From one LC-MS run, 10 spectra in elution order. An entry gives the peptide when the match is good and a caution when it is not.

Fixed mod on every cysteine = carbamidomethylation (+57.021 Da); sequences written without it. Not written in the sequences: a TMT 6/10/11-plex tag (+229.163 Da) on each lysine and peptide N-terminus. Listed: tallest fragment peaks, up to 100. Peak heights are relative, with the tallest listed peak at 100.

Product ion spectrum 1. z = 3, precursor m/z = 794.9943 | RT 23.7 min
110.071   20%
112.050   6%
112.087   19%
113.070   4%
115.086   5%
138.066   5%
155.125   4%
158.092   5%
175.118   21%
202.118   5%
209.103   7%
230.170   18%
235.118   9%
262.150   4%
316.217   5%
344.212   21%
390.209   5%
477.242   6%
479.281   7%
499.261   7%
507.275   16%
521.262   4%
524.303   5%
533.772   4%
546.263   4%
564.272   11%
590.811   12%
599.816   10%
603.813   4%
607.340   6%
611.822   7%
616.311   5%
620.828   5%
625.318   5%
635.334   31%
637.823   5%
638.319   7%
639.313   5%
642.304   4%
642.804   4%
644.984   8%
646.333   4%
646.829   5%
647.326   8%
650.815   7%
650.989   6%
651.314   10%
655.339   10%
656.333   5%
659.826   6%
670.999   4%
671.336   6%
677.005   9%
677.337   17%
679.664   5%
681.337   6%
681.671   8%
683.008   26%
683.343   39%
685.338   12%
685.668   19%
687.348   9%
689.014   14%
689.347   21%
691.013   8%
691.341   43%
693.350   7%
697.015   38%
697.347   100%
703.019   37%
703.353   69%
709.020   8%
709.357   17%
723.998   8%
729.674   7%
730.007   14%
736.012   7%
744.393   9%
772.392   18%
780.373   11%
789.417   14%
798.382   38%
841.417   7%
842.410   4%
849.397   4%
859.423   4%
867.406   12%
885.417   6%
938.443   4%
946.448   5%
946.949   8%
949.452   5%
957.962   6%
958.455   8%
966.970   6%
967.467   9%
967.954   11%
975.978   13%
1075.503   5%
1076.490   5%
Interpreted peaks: no assignments
Top candidate: unknown

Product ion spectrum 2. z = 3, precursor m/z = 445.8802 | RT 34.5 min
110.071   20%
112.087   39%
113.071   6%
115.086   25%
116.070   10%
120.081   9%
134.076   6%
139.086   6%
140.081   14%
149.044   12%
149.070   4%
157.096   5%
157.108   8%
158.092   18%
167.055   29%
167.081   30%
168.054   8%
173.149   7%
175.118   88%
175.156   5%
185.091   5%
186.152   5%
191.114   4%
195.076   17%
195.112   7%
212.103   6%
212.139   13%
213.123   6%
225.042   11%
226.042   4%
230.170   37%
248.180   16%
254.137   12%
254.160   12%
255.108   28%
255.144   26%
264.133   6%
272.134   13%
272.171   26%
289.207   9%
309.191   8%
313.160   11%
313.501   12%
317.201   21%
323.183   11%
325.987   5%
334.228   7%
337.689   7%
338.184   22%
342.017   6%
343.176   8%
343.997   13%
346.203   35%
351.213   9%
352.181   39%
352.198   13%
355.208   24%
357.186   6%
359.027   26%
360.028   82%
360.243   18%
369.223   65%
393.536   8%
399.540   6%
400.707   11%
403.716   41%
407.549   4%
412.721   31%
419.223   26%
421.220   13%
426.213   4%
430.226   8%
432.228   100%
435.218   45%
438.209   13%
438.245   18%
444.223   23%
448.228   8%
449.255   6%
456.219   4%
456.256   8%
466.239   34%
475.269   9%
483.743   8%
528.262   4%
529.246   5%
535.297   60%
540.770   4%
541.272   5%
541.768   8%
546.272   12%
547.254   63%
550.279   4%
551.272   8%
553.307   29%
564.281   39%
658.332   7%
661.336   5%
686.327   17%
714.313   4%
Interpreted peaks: 175.118 is y1 | 272.171 is y2 | 369.223 is y3 | 317.201 is b1 | 432.228 is b2 | 547.254 is b3 | 352.181 is b4++ | 400.707 is b5++ | 157.108 is y1-H2O | 158.092 is y1-NH3 | 254.160 is y2-H2O | 255.144 is y2-NH3 | 351.213 is y3-H2O | 352.198 is y3-NH3 | 438.245 is y4-H3PO4 | 535.297 is y5-H3PO4 | 346.203 is y6-H3PO4++ | 403.716 is y7-H3PO4++ | 529.246 is b3-H2O | 686.327 is b4-NH3 | 343.176 is b4-H2O++ | 435.218 is b6-H3PO4++ | 483.743 is b7-H3PO4++ | 289.207 is a1 | 195.112 is int(PP) | 272.134 is int(DR) | 112.087 is imm. R-NH3 | 230.170 is whole tag
Top candidate: SDDRPS[+79.9663]PPR, probability 99%
Organism: Homo sapiens

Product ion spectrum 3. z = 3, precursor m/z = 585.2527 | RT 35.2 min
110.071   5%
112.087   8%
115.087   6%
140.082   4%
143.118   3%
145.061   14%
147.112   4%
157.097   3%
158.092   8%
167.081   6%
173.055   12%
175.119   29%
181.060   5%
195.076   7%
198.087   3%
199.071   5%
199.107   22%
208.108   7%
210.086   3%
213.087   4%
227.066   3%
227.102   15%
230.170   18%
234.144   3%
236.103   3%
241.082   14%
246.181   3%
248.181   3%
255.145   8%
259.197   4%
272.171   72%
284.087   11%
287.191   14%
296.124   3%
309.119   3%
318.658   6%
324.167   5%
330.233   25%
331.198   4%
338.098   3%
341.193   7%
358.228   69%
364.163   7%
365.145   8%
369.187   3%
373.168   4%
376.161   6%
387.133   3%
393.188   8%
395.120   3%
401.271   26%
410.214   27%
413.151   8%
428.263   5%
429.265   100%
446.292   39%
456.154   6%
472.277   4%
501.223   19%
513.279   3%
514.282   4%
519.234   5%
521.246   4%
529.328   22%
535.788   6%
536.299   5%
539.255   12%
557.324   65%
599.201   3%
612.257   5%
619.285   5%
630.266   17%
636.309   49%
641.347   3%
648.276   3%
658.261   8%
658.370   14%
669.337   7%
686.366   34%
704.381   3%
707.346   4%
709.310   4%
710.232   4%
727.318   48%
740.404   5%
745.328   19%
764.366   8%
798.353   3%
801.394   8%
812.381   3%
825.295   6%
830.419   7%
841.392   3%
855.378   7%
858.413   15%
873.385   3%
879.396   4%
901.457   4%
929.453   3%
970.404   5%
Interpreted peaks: 175.119 is y1 | 272.171 is y2 | 599.201 is y4 | 825.295 is y6 | 413.151 is y6++ | 287.191 is b1 | 358.228 is b2 | 429.265 is b3 | 557.324 is b4 | 686.366 is b5 | 801.394 is b6 | 858.413 is b7 | 929.453 is b8 | 158.092 is y1-NH3 | 255.145 is y2-NH3 | 341.193 is y3-H3PO4 | 501.223 is y4-H3PO4 | 630.266 is y5-H3PO4 | 710.232 is y5-H2O | 727.318 is y6-H3PO4 | 364.163 is y6-H3PO4++ | 798.353 is y7-H3PO4 | 855.378 is y8-H3PO4 | 970.404 is y9-H3PO4 | 669.337 is b5-NH3 | 841.392 is b7-NH3 | 259.197 is a1 | 330.233 is a2 | 401.271 is a3 | 529.328 is a4 | 658.370 is a5 | 830.419 is a7 | 901.457 is a8 | 145.061 is int(N[+0.9840]G-CO) | 173.055 is int(N[+0.9840]G) | 199.107 is int(PE-CO) | 227.102 is int(PE) | 387.133 is int(PEC) | 112.087 is imm. R-NH3 | 230.170 is whole tag
Top candidate: GAAQEN[+0.9840]GAPECS[+79.9663]PR, probability 90%
Organism: Homo sapiens

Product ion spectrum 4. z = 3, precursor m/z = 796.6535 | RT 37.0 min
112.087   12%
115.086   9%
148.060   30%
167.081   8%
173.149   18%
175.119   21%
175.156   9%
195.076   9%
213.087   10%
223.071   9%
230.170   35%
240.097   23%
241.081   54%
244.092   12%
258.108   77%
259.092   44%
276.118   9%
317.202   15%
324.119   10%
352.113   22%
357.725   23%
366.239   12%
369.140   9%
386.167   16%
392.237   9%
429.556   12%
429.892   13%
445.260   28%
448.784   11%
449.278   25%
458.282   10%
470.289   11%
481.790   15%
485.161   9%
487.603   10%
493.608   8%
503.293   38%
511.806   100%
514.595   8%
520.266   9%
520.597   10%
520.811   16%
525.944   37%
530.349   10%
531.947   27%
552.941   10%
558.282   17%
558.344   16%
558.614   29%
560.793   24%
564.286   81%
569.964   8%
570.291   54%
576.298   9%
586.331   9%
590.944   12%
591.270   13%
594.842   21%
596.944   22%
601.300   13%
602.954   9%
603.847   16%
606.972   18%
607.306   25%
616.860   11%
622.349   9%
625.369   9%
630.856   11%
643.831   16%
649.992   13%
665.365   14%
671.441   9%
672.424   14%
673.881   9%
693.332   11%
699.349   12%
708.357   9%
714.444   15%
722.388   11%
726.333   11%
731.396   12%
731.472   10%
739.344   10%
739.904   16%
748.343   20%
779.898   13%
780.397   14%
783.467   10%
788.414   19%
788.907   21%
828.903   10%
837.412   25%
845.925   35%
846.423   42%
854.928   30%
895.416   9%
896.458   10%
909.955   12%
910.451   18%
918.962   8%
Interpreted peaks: 148.060 is y1 | 276.118 is y2 | 317.202 is b1 | 445.260 is b2 | 558.344 is b3 | 714.444 is b4 | 357.725 is b4++ | 258.108 is y2-H2O | 259.092 is y2-NH3 | 386.167 is y3-H2O | 783.467 is b5-H3PO4 | 392.237 is b5-H3PO4++ | 470.289 is b6-H3PO4++ | 560.793 is b7-H3PO4++ | 530.349 is a3 | 112.087 is imm. R-NH3 | 230.170 is whole tag
Top candidate: SQIRS[+79.9663]RT[+79.9663]PS[+79.9663]ASNDDQQE, probability 35% / SQIRS[+79.9663]RT[+79.9663]PSAS[+79.9663]NDDQQE, probability 30% / SQIRS[+79.9663]RTPS[+79.9663]AS[+79.9663]NDDQQE, probability 10%

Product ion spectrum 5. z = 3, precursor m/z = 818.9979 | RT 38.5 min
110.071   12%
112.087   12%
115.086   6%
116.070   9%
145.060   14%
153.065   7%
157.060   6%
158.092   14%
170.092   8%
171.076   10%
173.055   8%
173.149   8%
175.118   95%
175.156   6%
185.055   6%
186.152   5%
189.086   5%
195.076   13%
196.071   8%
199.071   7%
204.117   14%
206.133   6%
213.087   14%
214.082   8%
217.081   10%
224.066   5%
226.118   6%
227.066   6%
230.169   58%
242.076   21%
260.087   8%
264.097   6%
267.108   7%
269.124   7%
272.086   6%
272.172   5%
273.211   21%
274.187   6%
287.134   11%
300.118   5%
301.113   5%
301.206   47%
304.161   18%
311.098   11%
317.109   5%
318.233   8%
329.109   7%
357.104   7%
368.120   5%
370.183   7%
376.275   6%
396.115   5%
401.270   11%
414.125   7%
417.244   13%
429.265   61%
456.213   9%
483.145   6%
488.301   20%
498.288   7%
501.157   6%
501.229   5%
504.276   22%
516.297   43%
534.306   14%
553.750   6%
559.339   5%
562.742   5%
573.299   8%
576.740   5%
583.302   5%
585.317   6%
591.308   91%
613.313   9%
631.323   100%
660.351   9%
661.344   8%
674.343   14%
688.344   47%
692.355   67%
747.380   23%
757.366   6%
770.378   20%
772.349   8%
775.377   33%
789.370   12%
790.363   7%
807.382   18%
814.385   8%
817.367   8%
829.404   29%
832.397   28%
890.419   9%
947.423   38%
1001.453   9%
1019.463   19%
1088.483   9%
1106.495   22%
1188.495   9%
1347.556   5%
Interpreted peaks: 175.118 is y1 | 304.161 is y2 | 417.244 is y3 | 504.276 is y4 | 591.308 is y5 | 692.355 is y6 | 807.382 is y7 | 301.206 is b1 | 429.265 is b2 | 516.297 is b3 | 631.323 is b4 | 688.344 is b5 | 158.092 is y1-NH3 | 287.134 is y2-NH3 | 573.299 is y5-H2O | 674.343 is y6-H2O | 789.370 is y7-H2O | 790.363 is y7-NH3 | 890.419 is y8-CH4SO | 1019.463 is y9-CH4SO | 1106.495 is y10-CH4SO | 576.740 is y10-H2O++ | 498.288 is b3-H2O | 613.313 is b4-H2O | 757.366 is b6-H3PO4 | 814.385 is b7-H3PO4 | 273.211 is a1 | 401.270 is a2 | 488.301 is a3 | 660.351 is a5 | 145.060 is int(GS) | 171.076 is int(TS-H2O) | 173.055 is int(N[+0.9840]G) | 189.086 is int(TS) | 199.071 is int(SE-H2O) | 217.081 is int(SE) | 242.076 is int(SN[+0.9840]G-H2O) | 260.087 is int(SN[+0.9840]G) | 112.087 is imm. R-NH3 | 230.169 is whole tag
Top candidate: AQSN[+0.9840]GS[+79.9663]GNGSDSEM[+15.9949]DTSSLER, probability 90%
Organism: Homo sapiens

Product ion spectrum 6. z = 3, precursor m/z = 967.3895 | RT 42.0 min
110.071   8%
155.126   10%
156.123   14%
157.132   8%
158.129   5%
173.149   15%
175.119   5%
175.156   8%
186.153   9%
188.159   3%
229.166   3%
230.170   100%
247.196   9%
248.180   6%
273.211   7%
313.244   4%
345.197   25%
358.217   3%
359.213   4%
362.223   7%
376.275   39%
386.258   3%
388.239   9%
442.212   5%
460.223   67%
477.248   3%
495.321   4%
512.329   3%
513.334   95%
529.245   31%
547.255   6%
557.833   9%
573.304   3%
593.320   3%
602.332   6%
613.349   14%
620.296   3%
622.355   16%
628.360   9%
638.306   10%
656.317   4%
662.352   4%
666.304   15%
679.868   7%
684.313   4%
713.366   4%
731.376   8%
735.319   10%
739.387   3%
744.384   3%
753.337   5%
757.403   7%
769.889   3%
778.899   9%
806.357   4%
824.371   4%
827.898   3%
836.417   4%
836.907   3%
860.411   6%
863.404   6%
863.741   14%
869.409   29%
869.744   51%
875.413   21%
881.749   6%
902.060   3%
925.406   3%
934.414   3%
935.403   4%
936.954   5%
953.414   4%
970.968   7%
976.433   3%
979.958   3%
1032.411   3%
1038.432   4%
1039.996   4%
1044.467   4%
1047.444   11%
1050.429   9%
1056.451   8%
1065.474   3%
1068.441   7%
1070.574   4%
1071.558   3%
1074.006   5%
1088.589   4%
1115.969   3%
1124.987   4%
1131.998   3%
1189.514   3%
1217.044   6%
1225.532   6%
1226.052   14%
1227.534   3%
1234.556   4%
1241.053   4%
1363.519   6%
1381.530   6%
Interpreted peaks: no assignments
Top candidate: not identified

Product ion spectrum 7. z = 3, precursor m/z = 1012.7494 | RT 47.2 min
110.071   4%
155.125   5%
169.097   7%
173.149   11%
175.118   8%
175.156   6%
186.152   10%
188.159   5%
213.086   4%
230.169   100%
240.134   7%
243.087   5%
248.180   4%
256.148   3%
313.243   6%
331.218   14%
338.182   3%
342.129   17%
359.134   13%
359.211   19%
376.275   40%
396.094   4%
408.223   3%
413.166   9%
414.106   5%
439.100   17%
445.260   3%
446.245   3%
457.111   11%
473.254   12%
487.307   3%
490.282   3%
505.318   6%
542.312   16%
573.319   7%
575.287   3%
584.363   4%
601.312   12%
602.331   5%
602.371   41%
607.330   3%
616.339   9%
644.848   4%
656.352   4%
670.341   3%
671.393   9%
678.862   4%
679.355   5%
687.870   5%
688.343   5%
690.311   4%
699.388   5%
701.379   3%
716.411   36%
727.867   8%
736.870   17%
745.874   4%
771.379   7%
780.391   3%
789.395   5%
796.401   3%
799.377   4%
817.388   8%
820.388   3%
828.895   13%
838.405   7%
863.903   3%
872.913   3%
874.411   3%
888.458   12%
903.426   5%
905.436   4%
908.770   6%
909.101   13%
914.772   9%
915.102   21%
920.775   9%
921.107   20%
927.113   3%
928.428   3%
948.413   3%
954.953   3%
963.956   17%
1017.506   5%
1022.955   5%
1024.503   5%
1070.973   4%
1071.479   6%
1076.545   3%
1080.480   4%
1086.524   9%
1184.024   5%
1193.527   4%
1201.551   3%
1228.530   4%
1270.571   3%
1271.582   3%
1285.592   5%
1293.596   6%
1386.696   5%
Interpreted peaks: 376.275 is y1 | 505.318 is y2 | 602.371 is y3 | 716.411 is y4 | 888.458 is y6 | 1017.506 is y7 | 359.211 is b1 | 473.254 is b2 | 601.312 is b3 | 688.343 is b4 | 817.388 is b5 | 874.411 is b6 | 616.339 is b7++ | 644.848 is b8++ | 487.307 is y2-H2O | 584.363 is y3-H2O | 699.388 is y4-NH3 | 1086.524 is y8-H3PO4 | 1201.551 is y9-H3PO4 | 670.341 is b4-H2O | 799.377 is b5-H2O | 607.330 is b7-H2O++ | 679.355 is b9-H3PO4++ | 736.870 is b10-H3PO4++ | 331.218 is a1 | 445.260 is a2 | 573.319 is a3 | 789.395 is a5 | 230.169 is whole tag
Top candidate: ENQSEGKGS[+79.9663]DS[+79.9663]DS[+79.9663]EGDNPEK, probability 99%
Organism: Homo sapiens

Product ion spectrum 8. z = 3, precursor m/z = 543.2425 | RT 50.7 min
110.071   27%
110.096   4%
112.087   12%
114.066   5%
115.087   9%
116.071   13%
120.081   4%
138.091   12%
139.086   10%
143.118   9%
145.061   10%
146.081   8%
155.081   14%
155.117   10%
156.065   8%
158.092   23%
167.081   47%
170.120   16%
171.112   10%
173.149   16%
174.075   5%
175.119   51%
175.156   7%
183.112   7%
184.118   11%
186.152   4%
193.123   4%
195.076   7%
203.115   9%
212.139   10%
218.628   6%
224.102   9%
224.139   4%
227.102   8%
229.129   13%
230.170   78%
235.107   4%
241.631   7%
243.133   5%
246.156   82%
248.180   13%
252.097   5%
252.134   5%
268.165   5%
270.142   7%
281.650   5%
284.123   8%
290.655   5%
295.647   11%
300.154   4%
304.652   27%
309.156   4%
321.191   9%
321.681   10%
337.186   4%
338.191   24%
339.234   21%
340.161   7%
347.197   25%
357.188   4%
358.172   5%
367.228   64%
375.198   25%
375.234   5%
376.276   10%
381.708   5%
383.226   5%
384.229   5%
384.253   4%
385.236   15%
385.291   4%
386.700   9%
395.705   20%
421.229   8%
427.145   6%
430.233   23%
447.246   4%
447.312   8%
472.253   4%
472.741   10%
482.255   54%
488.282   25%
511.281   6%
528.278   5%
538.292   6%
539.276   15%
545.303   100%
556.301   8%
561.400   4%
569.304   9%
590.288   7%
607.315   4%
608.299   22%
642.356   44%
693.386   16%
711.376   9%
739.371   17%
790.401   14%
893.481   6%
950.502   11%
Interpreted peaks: 175.119 is y1 | 246.156 is y2 | 375.198 is y3 | 488.282 is y4 | 545.303 is y5 | 642.356 is y6 | 321.681 is y6++ | 367.228 is b1 | 184.118 is b1++ | 482.255 is b2 | 241.631 is b2++ | 539.276 is b3 | 270.142 is b3++ | 158.092 is y1-NH3 | 229.129 is y2-NH3 | 357.188 is y3-H2O | 358.172 is y3-NH3 | 528.278 is y5-NH3 | 711.376 is y7-H3PO4 | 608.299 is b4-H3PO4 | 304.652 is b4-H3PO4++ | 339.234 is a1 | 511.281 is a3 | 143.118 is int(GL-CO) | 155.081 is int(PG) | 171.112 is int(GL) | 243.133 is int(LE) | 268.165 is int(PGL) | 300.154 is int(GLE) | 110.071 is imm. H | 112.087 is imm. R-NH3 | 230.170 is whole tag
Top candidate: HN[+0.9840]GS[+79.9663]LS[+79.9663]PGLEAR, probability 90%
Organism: Homo sapiens

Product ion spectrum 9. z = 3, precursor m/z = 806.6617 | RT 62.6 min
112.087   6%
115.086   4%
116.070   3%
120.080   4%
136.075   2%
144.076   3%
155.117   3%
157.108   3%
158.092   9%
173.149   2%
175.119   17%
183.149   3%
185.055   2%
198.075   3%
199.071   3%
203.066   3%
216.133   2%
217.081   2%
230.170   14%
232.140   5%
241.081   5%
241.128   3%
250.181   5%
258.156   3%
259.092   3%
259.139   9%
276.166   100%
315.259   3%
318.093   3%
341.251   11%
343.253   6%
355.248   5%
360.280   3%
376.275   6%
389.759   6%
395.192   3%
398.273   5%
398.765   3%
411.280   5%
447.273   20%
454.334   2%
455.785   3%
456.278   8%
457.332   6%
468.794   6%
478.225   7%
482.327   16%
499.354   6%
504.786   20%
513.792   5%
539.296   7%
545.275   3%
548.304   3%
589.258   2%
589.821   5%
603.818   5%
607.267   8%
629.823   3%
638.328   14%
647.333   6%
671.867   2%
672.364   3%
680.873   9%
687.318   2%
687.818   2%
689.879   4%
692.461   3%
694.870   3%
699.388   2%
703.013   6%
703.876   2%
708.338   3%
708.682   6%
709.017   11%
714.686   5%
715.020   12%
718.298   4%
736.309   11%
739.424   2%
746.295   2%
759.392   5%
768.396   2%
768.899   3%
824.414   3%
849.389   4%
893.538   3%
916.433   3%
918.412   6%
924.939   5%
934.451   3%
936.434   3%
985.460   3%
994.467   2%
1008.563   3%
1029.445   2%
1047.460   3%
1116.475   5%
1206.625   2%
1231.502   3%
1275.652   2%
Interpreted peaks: no assignments
Top candidate: not identified

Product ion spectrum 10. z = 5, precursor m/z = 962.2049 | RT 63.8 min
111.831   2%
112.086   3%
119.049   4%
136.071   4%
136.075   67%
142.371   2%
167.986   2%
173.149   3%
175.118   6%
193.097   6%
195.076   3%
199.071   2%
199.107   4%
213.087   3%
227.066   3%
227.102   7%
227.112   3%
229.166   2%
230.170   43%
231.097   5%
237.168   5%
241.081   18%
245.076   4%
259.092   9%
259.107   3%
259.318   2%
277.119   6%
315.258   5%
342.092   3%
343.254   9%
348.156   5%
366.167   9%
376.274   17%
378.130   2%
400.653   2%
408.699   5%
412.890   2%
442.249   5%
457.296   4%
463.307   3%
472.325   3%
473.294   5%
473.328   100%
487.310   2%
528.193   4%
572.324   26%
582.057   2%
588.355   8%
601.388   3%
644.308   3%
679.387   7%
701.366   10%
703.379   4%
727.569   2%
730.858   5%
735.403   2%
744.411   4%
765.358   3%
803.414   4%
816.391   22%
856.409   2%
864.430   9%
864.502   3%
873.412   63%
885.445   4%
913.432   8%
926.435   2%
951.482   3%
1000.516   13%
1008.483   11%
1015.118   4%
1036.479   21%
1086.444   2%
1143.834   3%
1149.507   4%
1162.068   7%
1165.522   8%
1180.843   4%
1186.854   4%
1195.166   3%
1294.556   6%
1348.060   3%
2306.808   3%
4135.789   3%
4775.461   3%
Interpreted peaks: 376.274 is y1 | 473.328 is y2 | 237.168 is y2++ | 588.355 is y3 | 703.379 is y4 | 1000.516 is y7 | 679.387 is y8++ | 343.254 is b1 | 457.296 is b3 | 572.324 is b4 | 701.366 is b5 | 816.391 is b6 | 873.412 is b7 | 1036.479 is b8 | 1165.522 is b9 | 1294.556 is b10 | 885.445 is y6-H2O | 735.403 is y9-NH3++ | 1008.483 is y14-H3PO4++ | 315.258 is a1 | 199.107 is int(PE-CO) | 213.087 is int(DP) | 227.066 is int(DE-H2O) | 227.102 is int(PE) | 231.097 is int(ET) | 241.081 is int(EE-H2O) | 245.076 is int(DE) | 259.092 is int(EE) | 487.310 is int(EK) | 528.193 is int(PEADD) | 112.086 is imm. R-NH3 | 136.075 is imm. Y | 230.170 is whole tag
Top candidate: LGGDEDGYEEEEDENS[+79.9663]RQSEDDDS[+79.9663]ETEKPEADDPK at M+1, probability 30% / LGGDEDGYEEEEDENSRQS[+79.9663]EDDDS[+79.9663]ETEKPEADDPK at M+1, probability 25% / LGGDEDGYEEEEDENS[+79.9663]RQSEDDDSET[+79.9663]EKPEADDPK at M+1, probability 10% / LGGDEDGYEEEEDENSRQS[+79.9663]EDDDSET[+79.9663]EKPEADDPK at M+1, probability 10%

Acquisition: The sample under study is from Homo sapiens. Phosphoproteomics of three human biliary tract cancer cell lines treated briefly with the LAT1 inhibitor JPH203 versus untreated controls. Cells were treated for 15 or 30 minutes to find immediate phosphorylation signaling changes. Sample details: material: biliary tract cancer cells; strain: KKU-100; time: 15 min; extract: Fe(III)-IMAC phosphopeptide enrichment. Digestion: trypsin. Spectrometer: Q Exactive.